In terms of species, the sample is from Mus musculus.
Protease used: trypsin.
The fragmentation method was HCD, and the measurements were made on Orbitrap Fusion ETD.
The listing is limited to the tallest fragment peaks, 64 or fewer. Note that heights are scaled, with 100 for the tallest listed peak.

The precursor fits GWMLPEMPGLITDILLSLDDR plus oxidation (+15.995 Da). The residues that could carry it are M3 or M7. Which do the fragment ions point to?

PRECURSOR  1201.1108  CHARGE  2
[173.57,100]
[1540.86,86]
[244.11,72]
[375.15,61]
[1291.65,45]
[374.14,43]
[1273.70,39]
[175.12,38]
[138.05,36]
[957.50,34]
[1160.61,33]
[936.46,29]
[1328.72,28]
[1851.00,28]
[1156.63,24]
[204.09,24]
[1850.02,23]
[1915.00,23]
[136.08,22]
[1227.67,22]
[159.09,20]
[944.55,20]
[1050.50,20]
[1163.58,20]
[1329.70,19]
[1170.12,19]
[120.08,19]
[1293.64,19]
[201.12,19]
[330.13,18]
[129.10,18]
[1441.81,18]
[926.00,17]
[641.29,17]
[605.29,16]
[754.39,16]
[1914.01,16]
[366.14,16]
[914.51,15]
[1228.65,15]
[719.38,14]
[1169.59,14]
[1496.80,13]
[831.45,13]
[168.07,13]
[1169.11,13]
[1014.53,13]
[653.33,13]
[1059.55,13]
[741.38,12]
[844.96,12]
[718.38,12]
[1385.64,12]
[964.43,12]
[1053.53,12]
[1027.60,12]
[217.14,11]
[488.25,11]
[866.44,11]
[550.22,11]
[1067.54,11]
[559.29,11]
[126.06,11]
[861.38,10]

Result: site M7, GWMLPEM[Oxidation]PGLITDILLSLDDR. It is M7, and not M3, that fits b3 at 375.15, y17++ at 957.50 and y17 at 1914.01.

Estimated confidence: confident
Peak annotations: 159.09 = imm W | 175.12 = y1 | 244.11 = b2 | 374.14 = PEM[Oxidation] internal | 375.15 = b3 | 605.29 = y5 | 718.38 = y6 | 831.45 = y7 | 944.55 = y8 | 957.50 = y17++ | 1059.55 = y9 | 1160.61 = y10 | 1163.58 = y20-H2O++ | 1169.11 = precursor-CH4SO++ | 1273.70 = y11 | 1540.86 = y14 | 1914.01 = y17 | 1915.00 = y17 iso1